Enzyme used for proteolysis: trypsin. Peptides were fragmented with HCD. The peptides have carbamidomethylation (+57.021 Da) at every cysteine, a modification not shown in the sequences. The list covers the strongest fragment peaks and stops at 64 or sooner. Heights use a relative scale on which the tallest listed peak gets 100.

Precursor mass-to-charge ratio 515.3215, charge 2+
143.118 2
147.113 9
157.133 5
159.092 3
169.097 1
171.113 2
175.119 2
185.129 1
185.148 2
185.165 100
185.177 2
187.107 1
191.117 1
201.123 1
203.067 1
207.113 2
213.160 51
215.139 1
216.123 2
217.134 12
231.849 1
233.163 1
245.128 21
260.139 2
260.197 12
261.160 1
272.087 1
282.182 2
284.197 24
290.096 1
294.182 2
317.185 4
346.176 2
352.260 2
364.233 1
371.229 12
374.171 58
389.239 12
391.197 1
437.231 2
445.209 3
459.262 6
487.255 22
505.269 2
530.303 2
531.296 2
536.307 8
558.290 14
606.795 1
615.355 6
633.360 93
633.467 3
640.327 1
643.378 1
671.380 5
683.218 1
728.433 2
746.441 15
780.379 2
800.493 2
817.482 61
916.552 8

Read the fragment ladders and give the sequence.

The precursor is at m/z 515.3215, its charge is 2+, and its neutral mass is 1028.628 Da.

y-ion series, C-terminus onward, starting at 19.018 (water plus a proton):
y1 147.113: +128.095 = K
y2 260.197: +113.084 = L/I
y3 389.239: +129.042 = E
y4 536.307: +147.068 = F
y5 633.360: +97.053 = P
y6 746.441: +113.081 = L/I
y7 817.482: +71.041 = A
y8 916.552: +99.070 = V
Beyond the last y ion, up to the whole peptide (MH+): 113.08 = L/I

b ladder, read from the N-terminal end, beginning with a proton (1.007):
b2 213.160: +212.153 = a gap that may be L/I + V (this step gives no order)
b3 284.197: +71.037 = A

With a calculated mass of 1028.627 Da, LVALPFELK is the matched peptide. The masses do not tell L from I, so that choice is not read from the ladders.

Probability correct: 0.99
Peak annotations:
mz,ion
147.113,y1+ +K
260.197,y2+ +L
389.239,y3+ +E
536.307,y4+ +F
633.360,y5+ +P
317.185,y5++
746.441,y6+ +L
817.482,y7+ +A
916.552,y8+ +V
213.160,b2+ +LV
284.197,b3+ +A
371.229,y3-H2O+
615.355,y5-H2O+
728.433,y6-H2O+
185.165,a2+
143.118,internal VA-CO
157.133,internal AL-CO
171.113,internal VA
185.129,internal AL
217.134,internal PF-CO
245.128,internal PF
282.182,internal ALP
374.171,internal PFE
487.255,internal LPFE